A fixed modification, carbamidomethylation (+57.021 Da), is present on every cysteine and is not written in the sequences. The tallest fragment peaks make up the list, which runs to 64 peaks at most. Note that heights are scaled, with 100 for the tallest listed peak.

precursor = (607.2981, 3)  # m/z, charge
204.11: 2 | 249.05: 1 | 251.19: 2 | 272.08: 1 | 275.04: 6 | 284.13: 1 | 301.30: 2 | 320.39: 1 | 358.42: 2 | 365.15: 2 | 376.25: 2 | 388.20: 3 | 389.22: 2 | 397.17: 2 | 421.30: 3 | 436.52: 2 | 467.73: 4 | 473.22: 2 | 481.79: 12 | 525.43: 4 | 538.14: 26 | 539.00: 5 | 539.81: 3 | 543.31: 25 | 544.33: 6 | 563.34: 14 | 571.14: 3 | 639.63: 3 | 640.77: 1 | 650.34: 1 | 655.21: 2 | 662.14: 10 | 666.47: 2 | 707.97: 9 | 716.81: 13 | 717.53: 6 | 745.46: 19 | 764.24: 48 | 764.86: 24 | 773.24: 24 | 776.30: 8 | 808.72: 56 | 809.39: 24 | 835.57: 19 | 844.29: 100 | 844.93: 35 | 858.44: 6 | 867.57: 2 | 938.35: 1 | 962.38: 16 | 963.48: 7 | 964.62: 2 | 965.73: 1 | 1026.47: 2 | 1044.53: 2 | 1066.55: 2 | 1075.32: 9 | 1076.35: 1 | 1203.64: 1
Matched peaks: 204.11 = y2 | 275.04 = y3 | 388.20 = y4 | 745.46 = y7 | 858.44 = y8 | 1044.53 = y9 | 563.34 = b4 | 662.14 = b5 | 776.30 = b6 | 962.38 = b7 | 481.79 = b7++ | 1075.32 = b8 | 538.14 = b8++ | 716.81 = b11++ | 773.24 = b12++ | 808.72 = b13++ | 844.29 = b14++ | 1026.47 = y9-H2O | 707.97 = b11-H2O++ | 764.24 = b12-H2O++ | 835.57 = b14-H2O++ | 963.48 = b7 M+1 | 1076.35 = b8 M+1
Hits:
* (+26.02)-VCNYVNWIQQTIAAN (confidence 35%)
* none of these (confidence 65%)

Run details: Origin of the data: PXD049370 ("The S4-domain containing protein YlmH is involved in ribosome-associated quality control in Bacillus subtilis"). Organism(s): Bacillus subtilis subsp. subtilis str. 168. Recorded for this sample: strain: 168; material: cells; medium: LB; extract: anti-FLAG affinity pull-down, in-gel tryptic digest. Digestion protease: trypsin. Analysis was carried out on Q Exactive Plus. MS2 resolution: low (0.5 m/z tolerance).